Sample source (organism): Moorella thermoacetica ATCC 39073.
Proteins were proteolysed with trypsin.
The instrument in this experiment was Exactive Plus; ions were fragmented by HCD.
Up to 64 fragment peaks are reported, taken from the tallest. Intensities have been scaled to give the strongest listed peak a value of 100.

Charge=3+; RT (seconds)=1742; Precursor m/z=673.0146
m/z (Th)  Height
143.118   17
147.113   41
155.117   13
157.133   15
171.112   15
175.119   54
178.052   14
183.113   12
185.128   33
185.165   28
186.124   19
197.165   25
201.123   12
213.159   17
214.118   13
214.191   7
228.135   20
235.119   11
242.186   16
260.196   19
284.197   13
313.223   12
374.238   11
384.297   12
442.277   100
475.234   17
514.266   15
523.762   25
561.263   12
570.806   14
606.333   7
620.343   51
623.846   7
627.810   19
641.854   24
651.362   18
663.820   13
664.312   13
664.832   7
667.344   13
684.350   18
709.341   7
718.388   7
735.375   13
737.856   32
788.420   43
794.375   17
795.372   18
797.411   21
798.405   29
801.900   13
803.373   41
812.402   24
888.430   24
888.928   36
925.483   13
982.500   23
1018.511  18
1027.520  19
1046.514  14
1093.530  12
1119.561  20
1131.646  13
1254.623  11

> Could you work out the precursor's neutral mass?
In daltons, 2016.022, from (m/z − 1.00728) × 3.

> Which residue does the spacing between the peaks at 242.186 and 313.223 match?
gap=71.037; residue=alanine (A); residue mass=71.037

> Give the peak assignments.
{"y1": 147.113, "y2": 260.196, "y3": 374.238, "y7": 788.420, "y8": 925.483, "y9": 982.500, "y12": 1254.623, "y12^2+": 627.810, "y13^2+": 709.341, "y14^2+": 737.856, "y15^2+": 803.373, "y17^2+": 888.430, "b2": 242.186, "b3": 313.223, "y10-17": 1093.530, "y15-18^2+": 794.375, "b10-17": 1018.511, "a2": 214.191, "p-17^3+": 667.344, "internal IAV": 284.197, "y17^2+ iso1": 888.928}

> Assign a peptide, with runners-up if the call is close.
KIAVMGYGSQGHSQAQNLK
Confidence in the match: very strong, 99%

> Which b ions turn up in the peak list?
b2 and b3.

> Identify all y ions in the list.
y1, y2, y3, y7, y8, y9, y12, y13, y14, y15 and y17.